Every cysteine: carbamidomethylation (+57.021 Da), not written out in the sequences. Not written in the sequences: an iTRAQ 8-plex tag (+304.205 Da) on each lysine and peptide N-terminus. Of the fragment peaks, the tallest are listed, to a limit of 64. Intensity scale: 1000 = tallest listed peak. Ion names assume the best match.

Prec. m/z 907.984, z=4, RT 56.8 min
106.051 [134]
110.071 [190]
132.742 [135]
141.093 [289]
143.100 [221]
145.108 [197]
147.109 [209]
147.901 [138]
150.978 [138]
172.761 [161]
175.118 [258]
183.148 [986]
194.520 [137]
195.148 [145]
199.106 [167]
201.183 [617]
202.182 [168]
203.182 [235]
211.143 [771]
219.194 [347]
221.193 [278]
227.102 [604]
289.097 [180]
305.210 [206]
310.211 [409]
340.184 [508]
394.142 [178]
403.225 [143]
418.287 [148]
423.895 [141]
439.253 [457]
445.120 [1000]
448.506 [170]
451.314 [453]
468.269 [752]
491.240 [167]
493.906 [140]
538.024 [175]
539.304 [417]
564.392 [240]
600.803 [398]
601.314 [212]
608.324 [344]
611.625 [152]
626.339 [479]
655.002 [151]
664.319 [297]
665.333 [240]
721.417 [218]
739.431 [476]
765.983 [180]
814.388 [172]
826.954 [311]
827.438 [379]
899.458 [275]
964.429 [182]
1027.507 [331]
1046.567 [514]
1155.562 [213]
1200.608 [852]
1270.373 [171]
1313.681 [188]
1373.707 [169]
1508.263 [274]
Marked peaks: 451.31 is y1 +K | 564.39 is y2 +L | 1200.61 is y8 | 600.80 is y8++ | 1313.68 is y9 +L | 826.95 is y12++ +PEI | 468.27 is b1 +Y | 539.30 is b2 +A | 626.34 is b3 +S | 739.43 is b4 +I | 899.46 is b5 +C | 1027.51 is b6 +Q | 1155.56 is b7 +Q | 608.32 is b3-H2O | 721.42 is b4-H2O | 310.21 is int. IVP | 340.18 is int. PEI | 439.25 is int. PIVE | 110.07 is imm(H) | 305.21 is whole tag | 601.31 is y8++ isotope
Possible identities: {"YASICQQNGIVPIVEPEILPDGDHDLK": "90%"}
Molecular formula: C147[13C]14H258N40[15N]2O50S
Share of listed intensity explained: 40%
Cleavages seen: 12 of 26
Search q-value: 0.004
Measured neutral mass: 3627.907 Da
Order not shown by the fragments: N8-E15, P16-I18, P20-D25

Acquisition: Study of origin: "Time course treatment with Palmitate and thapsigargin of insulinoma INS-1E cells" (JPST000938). The sample under study is from Rattus rattus. Sample details: material: INS-1E insulinoma cells; strain: INS-1E. The digestion used trypsin. These are HCD spectra acquired on LTQ Orbitrap Velos.